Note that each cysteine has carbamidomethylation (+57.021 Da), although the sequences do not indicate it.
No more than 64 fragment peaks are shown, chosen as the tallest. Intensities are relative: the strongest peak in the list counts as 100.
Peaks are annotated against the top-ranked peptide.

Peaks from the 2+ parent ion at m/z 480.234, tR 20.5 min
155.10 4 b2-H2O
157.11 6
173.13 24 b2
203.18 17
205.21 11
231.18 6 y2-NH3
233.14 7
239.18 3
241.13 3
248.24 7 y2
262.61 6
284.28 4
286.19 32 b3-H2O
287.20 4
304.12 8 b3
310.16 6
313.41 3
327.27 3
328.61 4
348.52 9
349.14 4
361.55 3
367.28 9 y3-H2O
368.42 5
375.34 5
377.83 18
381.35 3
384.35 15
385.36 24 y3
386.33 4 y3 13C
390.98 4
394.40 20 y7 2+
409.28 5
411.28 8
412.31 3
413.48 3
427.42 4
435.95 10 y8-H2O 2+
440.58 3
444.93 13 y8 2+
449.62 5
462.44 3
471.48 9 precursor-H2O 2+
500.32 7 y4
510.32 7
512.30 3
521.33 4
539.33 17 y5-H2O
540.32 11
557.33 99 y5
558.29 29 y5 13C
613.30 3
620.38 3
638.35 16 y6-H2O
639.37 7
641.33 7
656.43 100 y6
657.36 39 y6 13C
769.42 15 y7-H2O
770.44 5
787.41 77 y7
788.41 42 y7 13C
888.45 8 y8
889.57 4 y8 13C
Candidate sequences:
1) ATMVGDHTK	secure
PTMs: none
Share of listed intensity explained: 73%
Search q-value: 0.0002
Measured neutral mass: 958.453 Da

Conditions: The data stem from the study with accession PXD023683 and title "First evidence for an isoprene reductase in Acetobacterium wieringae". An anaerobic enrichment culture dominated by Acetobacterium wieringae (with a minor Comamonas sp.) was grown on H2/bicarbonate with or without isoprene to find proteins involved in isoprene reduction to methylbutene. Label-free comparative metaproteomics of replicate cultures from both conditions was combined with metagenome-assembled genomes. Experimental condition: organism: enrichment culture (Acetobacterium wieringae and Comamonas sp.); material: cells; medium: H2/bicarbonate minimal medium; treatment: isoprene; time: 10 days. Enzyme used for proteolysis: trypsin. Fragmentation was carried out by HCD, with Orbitrap Fusion Lumos as the instrument. The fragment scans are low resolution (about ±0.5 m/z).